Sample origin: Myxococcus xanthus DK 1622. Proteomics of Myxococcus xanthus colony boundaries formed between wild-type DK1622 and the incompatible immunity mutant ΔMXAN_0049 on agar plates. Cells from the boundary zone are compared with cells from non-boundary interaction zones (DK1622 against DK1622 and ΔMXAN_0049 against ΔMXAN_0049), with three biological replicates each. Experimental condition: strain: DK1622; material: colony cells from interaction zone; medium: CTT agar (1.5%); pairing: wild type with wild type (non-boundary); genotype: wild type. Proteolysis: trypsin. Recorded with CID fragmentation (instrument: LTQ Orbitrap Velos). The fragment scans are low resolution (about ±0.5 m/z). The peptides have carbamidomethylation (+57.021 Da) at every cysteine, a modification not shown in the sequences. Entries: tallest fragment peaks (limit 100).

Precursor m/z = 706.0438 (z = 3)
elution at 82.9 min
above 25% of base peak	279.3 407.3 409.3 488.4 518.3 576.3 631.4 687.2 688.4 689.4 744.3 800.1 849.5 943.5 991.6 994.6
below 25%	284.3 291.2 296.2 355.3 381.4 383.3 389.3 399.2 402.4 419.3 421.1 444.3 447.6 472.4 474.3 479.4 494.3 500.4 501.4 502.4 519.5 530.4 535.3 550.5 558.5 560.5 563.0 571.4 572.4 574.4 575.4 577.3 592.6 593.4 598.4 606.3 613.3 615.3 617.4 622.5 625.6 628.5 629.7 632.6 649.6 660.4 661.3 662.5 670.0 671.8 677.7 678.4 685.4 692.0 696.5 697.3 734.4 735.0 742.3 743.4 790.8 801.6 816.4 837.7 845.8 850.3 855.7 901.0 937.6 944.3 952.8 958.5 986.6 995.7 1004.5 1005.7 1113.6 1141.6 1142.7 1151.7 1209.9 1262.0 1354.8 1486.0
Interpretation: IVSSLQNLGDDETLLVQSGK, probability 0.99
Mods: none
Elemental formula: C90H154N24O34
Calculated monoisotopic mass: 2115.1059 Da
Mass error: +1.7 ppm
Explained intensity: 26%
Backbone bonds with an ion: 8 of 19
Precursor neutral mass: 2115.110 Da
Residues whose order the peaks leave open: I1-V2, S3-L5, Q6-N7, L8-T13, S18-K20
Ions assigned: y3 (291.2), y4 (419.3), b5 (500.4), y5 (518.3), y6-H2O (613.3), y6 or y12++ (631.4), b13++ (687.2), b7 (742.3), b14++ (743.4), y7 (744.3), b15++ (800.1), b16++ (849.5), y18++ (952.8)